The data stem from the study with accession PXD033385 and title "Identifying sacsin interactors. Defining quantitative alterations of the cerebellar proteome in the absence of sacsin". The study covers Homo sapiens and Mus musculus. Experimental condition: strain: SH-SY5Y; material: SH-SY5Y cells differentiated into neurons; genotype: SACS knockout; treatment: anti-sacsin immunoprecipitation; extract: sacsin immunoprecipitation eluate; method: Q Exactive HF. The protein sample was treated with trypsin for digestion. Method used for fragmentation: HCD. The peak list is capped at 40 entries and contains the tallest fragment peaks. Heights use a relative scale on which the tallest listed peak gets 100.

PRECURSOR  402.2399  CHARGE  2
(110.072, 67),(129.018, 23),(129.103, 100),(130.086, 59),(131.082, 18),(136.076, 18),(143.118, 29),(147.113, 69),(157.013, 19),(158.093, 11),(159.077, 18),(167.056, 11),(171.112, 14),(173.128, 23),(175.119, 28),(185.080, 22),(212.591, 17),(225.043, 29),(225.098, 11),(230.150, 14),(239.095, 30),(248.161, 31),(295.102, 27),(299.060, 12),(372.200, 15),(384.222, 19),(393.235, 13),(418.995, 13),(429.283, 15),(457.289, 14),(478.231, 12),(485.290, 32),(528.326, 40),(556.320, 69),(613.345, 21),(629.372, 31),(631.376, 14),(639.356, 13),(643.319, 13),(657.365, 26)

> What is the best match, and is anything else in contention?
RQSLATK - high, 90%

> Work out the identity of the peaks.
y1-H2O	129.103
y1	147.113
b5	556.320
y1-NH3	130.086
a5	528.326
b4	485.290
a6	629.372
y2	248.161
b6	657.365
b3	372.200
a4	457.289
y2-H2O	230.150
precursor-H2O^2+	393.235
b6-H2O	639.356

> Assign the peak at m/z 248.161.
The ion at m/z 248.161 is y2, corresponding to the last 2 residues (TK), charge 1+.

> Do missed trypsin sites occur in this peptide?
Cleavage did not occur after R1; the total is 1.